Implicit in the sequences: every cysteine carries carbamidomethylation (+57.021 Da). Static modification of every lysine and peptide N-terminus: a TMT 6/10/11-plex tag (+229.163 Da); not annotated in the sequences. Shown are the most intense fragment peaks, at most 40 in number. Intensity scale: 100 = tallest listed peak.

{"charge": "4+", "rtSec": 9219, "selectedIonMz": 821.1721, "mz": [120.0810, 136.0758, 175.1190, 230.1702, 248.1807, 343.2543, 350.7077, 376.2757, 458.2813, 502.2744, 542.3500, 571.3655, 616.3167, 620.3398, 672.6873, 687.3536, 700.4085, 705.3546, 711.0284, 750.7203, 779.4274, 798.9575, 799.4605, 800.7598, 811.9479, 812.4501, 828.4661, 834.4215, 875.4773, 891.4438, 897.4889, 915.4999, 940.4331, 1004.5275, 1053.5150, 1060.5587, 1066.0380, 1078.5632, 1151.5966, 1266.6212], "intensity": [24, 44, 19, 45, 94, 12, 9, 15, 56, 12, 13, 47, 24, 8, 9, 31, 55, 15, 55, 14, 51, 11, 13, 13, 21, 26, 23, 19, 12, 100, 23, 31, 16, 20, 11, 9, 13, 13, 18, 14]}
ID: LLIDIELAYM[Oxidation]NTNHEDFIGFANAQQR (confidence 0.85)
PTMs: oxidation on M10
Formula: C143[13C]4H226N37[15N]O45S
Precursor mass error: +6.2 ppm
Matched intensity: 38%
Bonds covered: 10 of 25
Protein: Dynamin-1 (DNM1, Q05193)
Location: 477-502
Organism: Homo sapiens
Order not fixed by the main ion series: L2-E15, A23-Q25
Annotation:
* 175.1190 = y1 +R
* 502.2744 = y4 +AQQ
* 616.3167 = y5 +N
* 687.3536 = y6 +A
* 834.4215 = y7 +F
* 891.4438 = y8 +G
* 1004.5275 = y9 +I
* 1151.5966 = y10 +F
* 1266.6212 = y11 +D
* 343.2543 = b1 +L
* 1066.0380 = b16^2+
* 120.0810 = imm F
* 136.0758 = imm Y
* 230.1702 = cleaved tag

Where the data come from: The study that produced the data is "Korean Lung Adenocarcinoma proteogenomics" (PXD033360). The sample was prepared from Homo sapiens. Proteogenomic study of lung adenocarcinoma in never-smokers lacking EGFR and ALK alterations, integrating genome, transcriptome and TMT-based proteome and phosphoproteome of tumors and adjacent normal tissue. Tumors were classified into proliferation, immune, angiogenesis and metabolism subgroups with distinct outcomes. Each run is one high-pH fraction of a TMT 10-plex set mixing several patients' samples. Sample conditions: material: lung tissue; clinical group: never-smoker lung adenocarcinoma without EGFR or ALK alteration; extract: tryptic peptides, high-pH reversed-phase fraction, global proteome; fraction: 1. Proteins were proteolysed with trypsin. The instrument was Q Exactive, and the fragmentation method was HCD.